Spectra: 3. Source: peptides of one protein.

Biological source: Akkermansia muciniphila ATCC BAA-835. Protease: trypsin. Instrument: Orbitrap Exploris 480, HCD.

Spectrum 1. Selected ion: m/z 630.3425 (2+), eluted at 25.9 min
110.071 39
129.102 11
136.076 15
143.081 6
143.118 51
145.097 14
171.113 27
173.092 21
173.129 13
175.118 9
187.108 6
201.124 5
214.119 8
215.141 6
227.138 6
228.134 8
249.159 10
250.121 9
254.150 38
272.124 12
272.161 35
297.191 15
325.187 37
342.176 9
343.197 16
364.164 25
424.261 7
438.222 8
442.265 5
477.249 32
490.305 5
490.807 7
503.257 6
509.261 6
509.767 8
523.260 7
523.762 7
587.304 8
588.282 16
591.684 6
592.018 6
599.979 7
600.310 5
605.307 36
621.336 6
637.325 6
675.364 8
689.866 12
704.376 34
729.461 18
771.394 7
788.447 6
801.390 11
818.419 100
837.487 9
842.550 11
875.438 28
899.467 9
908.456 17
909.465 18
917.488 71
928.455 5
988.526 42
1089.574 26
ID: GLTAVNVQLNCK (near certain, 99%)
Fragment annotation: 129.10 [y1-H2O+], 143.12 [a2+], 145.10 [internal TA-CO], 171.11 [b2+], 173.09 [internal TA], 214.12 [internal VN], 215.14 [internal LT], 228.13 [internal VQ], 250.12 [y2+], 254.15 [b3-H2O+], 272.16 [b3+], 325.19 [b4-H2O+], 342.18 [internal NVQ], 343.20 [b4+], 364.16 [y3+], 442.27 [b5+], 477.25 [y4+], 588.28 [y5-NH3+], 605.31 [y5+], 621.34 [p-H2O++], 704.38 [y6+], 801.39 [y7-NH3+], 818.42 [y7+], 917.49 [y8+], 988.53 [y9+], 1089.57 [y10+]

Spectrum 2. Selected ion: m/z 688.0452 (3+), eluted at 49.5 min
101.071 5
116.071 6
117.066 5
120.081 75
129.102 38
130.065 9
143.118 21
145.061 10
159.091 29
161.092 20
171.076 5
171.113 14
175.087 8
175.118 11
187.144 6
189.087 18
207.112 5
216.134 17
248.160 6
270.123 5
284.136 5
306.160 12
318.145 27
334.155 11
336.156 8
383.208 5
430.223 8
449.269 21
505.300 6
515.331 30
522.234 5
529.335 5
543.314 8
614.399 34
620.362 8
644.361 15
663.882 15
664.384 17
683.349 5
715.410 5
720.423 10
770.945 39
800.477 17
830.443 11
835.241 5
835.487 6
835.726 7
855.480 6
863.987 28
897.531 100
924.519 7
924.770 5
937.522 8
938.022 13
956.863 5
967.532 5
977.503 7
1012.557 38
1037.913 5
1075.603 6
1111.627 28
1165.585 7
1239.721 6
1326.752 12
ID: TSFWTLSKVDPWVNLLR (near certain, 99%)
Fragment annotation: 120.08 [immonium F], 159.09 [immonium W], 161.09 [a2+], 171.08 [b2-H2O+], 175.12 [y1+], 189.09 [b2+], 216.13 [internal SK], 306.16 [internal FW-CO], 318.15 [b3-H2O+], 334.16 [internal FW], 336.16 [b3+], 383.21 [internal PWV], 449.27 [y7++], 515.33 [y4+], 522.23 [b4+], 614.40 [y5+], 620.36 [y10++], 663.88 [y11++], 664.38 [y11++ M+1], 720.42 [y12++], 770.95 [y13++], 800.48 [y6+], 855.48 [y14-NH3++], 863.99 [y14++], 897.53 [y7+], 937.52 [y15++], 938.02 [y15++ M+1], 1012.56 [y8+], 1111.63 [y9+], 1165.59 [b10+], 1239.72 [y10+], 1326.75 [y11+]

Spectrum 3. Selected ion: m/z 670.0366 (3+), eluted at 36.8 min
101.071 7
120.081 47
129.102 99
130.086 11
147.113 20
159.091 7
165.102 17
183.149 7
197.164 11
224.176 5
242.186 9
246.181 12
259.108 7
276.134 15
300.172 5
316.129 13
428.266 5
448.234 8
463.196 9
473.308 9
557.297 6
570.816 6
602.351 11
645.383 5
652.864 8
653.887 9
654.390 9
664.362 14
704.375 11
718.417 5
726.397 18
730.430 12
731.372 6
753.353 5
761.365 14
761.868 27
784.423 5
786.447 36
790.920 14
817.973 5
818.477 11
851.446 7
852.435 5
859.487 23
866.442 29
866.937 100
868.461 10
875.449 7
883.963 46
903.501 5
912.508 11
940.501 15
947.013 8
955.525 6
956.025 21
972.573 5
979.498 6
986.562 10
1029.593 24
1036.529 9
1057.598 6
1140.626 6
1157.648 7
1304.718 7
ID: KIWEFFQGIEKEGGIVK (near certain, 99%)
Fragment annotation: 101.07 [immonium Q], 120.08 [immonium F], 129.10 [y1-H2O+], 130.09 [y1-NH3+], 147.11 [y1+], 159.09 [immonium W], 224.18 [b2-H2O+], 242.19 [b2+], 246.18 [y2+], 428.27 [b3+], 463.20 [internal WEF], 473.31 [y5+], 570.82 [y11-NH3++], 602.35 [y6+], 652.86 [y12++], 664.36 [p-NH3+++], 704.38 [b5+], 726.40 [y13++], 790.92 [y14++], 851.45 [b6+], 859.49 [y8+], 875.45 [y15-NH3++], 883.96 [y15++], 940.50 [y16++], 972.57 [y9+], 979.50 [b7+], 1029.59 [y10+], 1036.53 [b8+], 1140.63 [y11-NH3+], 1157.65 [y11+], 1304.72 [y12+]

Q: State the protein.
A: Methylmalonyl-CoA mutase (Amuc_1984, B2UNS9).

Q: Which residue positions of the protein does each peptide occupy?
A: GLTAVNVQLNCK (112-123), TSFWTLSKVDPWVNLLR (317-333), KIWEFFQGIEKEGGIVK (405-421).

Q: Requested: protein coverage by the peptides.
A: 7% (46 of 684 residues).